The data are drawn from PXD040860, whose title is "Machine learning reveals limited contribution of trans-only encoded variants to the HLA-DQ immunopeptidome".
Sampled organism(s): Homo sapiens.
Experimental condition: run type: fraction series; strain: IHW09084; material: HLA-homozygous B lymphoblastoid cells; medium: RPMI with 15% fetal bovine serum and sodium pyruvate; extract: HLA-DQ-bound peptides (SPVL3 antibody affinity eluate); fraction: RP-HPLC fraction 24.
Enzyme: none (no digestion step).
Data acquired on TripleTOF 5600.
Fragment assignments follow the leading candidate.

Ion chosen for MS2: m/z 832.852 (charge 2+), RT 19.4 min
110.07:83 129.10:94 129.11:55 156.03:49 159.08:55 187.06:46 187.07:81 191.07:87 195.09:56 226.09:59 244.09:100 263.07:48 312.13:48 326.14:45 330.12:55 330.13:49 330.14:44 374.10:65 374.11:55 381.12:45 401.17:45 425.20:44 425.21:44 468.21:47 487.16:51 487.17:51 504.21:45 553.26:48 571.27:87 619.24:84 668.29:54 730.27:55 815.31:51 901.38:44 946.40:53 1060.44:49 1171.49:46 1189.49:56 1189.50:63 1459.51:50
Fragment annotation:
y2	191.07
b3	330.13
b5	571.27
b8	946.40
b9	1060.44
b10	1189.50
y3-H2O	244.09
b4-H2O	425.21
b5-H2O	553.26
b6-H2O	668.29
b7-H2O	815.31
b10-H2O	1171.49
internal LQDM[Oxidation]	504.21
Rank 1: EAELQDM[Oxidation]INEVDADG (prob. 90%)
Elemental formula: C66H105N17O31S
Monoisotopic mass: 1663.6883 Da
Matched intensity: 34%
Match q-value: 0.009
Source protein: Calmodulin-1 (CALM1, P0DP23)
Protein positions: 46-60
Taxon: Homo sapiens
Neutral mass: 1663.689 Da